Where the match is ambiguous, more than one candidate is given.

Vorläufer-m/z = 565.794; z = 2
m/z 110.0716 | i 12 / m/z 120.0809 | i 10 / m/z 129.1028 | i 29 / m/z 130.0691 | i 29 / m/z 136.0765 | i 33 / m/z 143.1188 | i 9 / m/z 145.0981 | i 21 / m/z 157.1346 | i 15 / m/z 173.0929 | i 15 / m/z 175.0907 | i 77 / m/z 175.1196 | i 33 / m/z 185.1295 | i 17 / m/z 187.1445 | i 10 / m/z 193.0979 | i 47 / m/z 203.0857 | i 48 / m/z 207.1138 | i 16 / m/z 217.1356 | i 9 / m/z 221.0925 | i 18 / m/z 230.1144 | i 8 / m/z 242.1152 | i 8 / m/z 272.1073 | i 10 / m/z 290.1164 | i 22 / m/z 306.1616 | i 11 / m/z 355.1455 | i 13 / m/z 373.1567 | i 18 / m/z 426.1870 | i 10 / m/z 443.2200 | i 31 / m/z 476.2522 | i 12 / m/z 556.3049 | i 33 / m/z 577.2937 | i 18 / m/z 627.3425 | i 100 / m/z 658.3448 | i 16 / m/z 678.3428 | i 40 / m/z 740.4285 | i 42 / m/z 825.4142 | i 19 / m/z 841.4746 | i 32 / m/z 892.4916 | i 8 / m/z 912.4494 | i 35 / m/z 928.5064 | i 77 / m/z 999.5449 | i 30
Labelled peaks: 175.1196 y1; 306.1616 y2; 443.2200 y3; 556.3049 y4; 627.3425 y5; 740.4285 y6; 841.4746 y7; 928.5064 y8; 999.5449 y9; 203.0857 b2; 290.1164 b3; 272.1073 b3-18; 373.1567 b4-18; 175.0907 a2; 157.1346 IA-28 internal; 185.1295 IA internal; 110.0716 immonium H
Suggested sequence: MASTIAIHMR, probability 99%
Chemical formula: C47H83N15O13S2 | Monoisotopic mass: 1129.5736 Da | Explained intensity: 58% | Residues whose order the peaks leave open: none
Probable second peptide in the scan: GYSFTTTAER, charge 2, m/z 566.77; its peaks: 221.0925 b2; 577.2937 y5; 678.3428 y6; 825.4142 y7; 912.4494 y8

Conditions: Proteins were proteolysed with trypsin. Fragmentation type: HCD.